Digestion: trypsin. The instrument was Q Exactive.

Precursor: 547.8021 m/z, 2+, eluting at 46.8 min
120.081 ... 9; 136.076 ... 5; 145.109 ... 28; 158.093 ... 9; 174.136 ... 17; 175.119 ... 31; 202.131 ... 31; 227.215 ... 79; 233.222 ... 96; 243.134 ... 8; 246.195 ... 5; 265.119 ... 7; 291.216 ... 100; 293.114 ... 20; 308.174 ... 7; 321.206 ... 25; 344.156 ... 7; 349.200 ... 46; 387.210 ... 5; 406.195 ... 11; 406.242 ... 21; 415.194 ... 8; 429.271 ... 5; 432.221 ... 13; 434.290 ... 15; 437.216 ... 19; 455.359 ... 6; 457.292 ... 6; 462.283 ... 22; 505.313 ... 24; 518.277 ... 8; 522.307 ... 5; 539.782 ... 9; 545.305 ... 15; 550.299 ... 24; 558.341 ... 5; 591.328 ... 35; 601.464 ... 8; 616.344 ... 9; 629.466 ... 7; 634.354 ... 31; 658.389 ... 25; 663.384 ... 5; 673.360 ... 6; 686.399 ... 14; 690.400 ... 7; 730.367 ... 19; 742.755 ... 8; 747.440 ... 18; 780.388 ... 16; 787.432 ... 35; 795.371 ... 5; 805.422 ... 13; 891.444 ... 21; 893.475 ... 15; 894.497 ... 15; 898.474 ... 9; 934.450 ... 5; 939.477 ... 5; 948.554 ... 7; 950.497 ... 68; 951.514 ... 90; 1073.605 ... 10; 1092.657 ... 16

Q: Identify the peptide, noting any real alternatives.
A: [+144.1021]-YELIAGER
Certainty: 0.99
Other candidates: none in contention

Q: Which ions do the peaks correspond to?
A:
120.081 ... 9 ?; 136.076 ... 5 imm(Y); 145.109 ... 28 whole tag; 158.093 ... 9 y1-NH3; 174.136 ... 17 ?; 175.119 ... 31 y1; 202.131 ... 31 ?; 227.215 ... 79 ?; 233.222 ... 96 ?; 243.134 ... 8 ?; 246.195 ... 5 ?; 265.119 ... 7 ?; 291.216 ... 100 ?; 293.114 ... 20 ?; 308.174 ... 7 b1; 321.206 ... 25 ?; 344.156 ... 7 y3-NH3; 349.200 ... 46 ?; 387.210 ... 5 ?; 406.195 ... 11 ?; 406.242 ... 21 ?; 415.194 ... 8 y4-NH3; 429.271 ... 5 ?; 432.221 ... 13 y4; 434.290 ... 15 ?; 437.216 ... 19 b2; 455.359 ... 6 ?; 457.292 ... 6 ?; 462.283 ... 22 ?; 505.313 ... 24 ?; 518.277 ... 8 ?; 522.307 ... 5 a3; 539.782 ... 9 ?; 545.305 ... 15 y5; 550.299 ... 24 b3; 558.341 ... 5 ?; 591.328 ... 35 ?; 601.464 ... 8 ?; 616.344 ... 9 ?; 629.466 ... 7 ?; 634.354 ... 31 ?; 658.389 ... 25 y6; 663.384 ... 5 b4; 673.360 ... 6 ?; 686.399 ... 14 ?; 690.400 ... 7 ?; 730.367 ... 19 ?; 742.755 ... 8 ?; 747.440 ... 18 ?; 780.388 ... 16 ?; 787.432 ... 35 y7; 795.371 ... 5 ?; 805.422 ... 13 ?; 891.444 ... 21 ?; 893.475 ... 15 ?; 894.497 ... 15 ?; 898.474 ... 9 ?; 934.450 ... 5 ?; 939.477 ... 5 ?; 948.554 ... 7 ?; 950.497 ... 68 ?; 951.514 ... 90 ?; 1073.605 ... 10 ?; 1092.657 ... 16 ?
Probable co-eluting peptide: [+144.1021]-GFIEVDK[+144.1021]/2 at m/z 548.32, with y1 291.216, b2 349.200, y2 406.242, b3 462.283, y3 505.313, b4 591.328, y4 634.354, b5 690.400, y5 747.440, b6 805.422